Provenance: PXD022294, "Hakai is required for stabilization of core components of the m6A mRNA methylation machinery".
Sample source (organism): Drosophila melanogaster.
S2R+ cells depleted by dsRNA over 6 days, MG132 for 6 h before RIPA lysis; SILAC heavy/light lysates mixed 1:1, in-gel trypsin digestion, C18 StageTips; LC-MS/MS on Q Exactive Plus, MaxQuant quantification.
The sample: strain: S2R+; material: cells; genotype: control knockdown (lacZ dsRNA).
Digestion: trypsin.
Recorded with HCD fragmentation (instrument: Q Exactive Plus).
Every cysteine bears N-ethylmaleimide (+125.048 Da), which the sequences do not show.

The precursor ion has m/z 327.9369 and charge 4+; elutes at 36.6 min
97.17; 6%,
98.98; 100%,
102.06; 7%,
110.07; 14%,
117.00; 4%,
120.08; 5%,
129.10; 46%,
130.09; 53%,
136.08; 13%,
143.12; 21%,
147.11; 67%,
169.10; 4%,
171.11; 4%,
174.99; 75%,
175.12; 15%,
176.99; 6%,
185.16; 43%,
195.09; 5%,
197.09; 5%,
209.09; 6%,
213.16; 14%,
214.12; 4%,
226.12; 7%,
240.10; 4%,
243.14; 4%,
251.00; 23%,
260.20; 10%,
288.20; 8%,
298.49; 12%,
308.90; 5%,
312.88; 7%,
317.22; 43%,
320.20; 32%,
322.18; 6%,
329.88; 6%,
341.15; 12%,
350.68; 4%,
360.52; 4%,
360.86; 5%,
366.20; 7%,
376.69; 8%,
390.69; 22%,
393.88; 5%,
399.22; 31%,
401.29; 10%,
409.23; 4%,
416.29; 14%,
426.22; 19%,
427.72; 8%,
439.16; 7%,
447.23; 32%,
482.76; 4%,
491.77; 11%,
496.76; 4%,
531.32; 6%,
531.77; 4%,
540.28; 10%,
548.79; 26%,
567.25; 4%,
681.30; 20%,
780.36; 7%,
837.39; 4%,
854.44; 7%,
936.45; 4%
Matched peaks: Imm-E (102.06), Imm-H (110.07), y1-H2O (129.10), y1-NH3 (130.09), internal GL-CO (143.12), y1 (147.11), internal GL (171.11), a2 (185.16), internal GH (195.09), b2 (213.16), internal VN (214.12), internal NK (243.14), y2 (260.20), b8 3+ (298.49), y3 (317.22), y10 3+ (366.20), y11 3+ (399.22), y4 (416.29), y8 2+ (427.72), internal GHED (439.16), b8 2+ (447.23), y9-H2O 2+ (482.76), y9 2+ (491.77), b9 2+ (496.76), y5 (531.32), y10-NH3 2+ (540.28), y10 2+ (548.79), y8 (854.44)
First choice: LVNKGHEDVGLK
Probability correct: 99%
Modified residues: none
Mass error: -1.0 ppm
Explained intensity: 52%
Bond coverage: 9 of 11
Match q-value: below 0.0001
Protein's organism: Drosophila melanogaster